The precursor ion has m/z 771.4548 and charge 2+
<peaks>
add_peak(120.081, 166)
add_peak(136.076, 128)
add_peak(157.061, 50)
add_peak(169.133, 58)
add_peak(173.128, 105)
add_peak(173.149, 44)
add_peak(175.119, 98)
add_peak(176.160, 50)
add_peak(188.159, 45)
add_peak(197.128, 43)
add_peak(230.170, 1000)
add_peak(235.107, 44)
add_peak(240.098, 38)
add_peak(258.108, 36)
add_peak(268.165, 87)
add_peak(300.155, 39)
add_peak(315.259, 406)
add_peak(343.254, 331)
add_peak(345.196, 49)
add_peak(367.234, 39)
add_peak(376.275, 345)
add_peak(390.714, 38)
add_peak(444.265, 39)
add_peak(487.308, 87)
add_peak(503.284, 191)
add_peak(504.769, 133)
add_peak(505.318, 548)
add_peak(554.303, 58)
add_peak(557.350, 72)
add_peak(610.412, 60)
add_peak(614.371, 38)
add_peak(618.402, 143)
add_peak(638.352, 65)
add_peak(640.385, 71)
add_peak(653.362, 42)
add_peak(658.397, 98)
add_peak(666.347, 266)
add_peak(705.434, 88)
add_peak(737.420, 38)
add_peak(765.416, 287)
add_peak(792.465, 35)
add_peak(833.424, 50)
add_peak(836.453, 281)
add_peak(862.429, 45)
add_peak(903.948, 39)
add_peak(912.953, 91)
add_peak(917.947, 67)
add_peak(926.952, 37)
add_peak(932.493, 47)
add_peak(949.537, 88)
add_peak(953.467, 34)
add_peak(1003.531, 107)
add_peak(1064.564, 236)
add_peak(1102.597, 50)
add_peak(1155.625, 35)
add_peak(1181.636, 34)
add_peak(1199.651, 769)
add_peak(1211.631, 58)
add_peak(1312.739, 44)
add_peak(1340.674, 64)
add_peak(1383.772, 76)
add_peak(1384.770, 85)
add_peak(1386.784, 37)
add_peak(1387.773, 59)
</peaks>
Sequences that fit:
* (+229.16)-IPVAVTNAVSWR, firm
Formula: C68[13C]4H117N18[15N]O18
Mass error: +1.4 ppm
Cleavages seen: 6 of 11
Source protein: Adaptor protein complex 1, mu subunit (AP-1mu, O62531)
Position in protein: 151-162
Precursor neutral mass: 1540.895 Da
Residues whose order the peaks leave open: T6-W11
Matched peaks:
m/z 175.119: y1
m/z 230.170: intact tag
m/z 268.165: PVA internal
m/z 315.259: a1
m/z 343.254: b1
m/z 367.234: PVAV internal
m/z 610.412: b4
m/z 833.424: y7
m/z 932.493: y8
m/z 1003.531: y9
m/z 1102.597: y10
m/z 1181.636: y11-H2O
m/z 1199.651: y11

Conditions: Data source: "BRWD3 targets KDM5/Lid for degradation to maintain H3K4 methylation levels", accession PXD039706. The sample material stems from Drosophila melanogaster. Recorded for this sample: material: embryos; time: 18-24 h after egg laying; extract: anti-HA immunoprecipitation; mixed conditions: BRWD3-HA IP and Oregon-R control IP, 3 replicates each. Proteins were cut into peptides with trypsin. MS2 spectra: HCD, acquired on Orbitrap Fusion.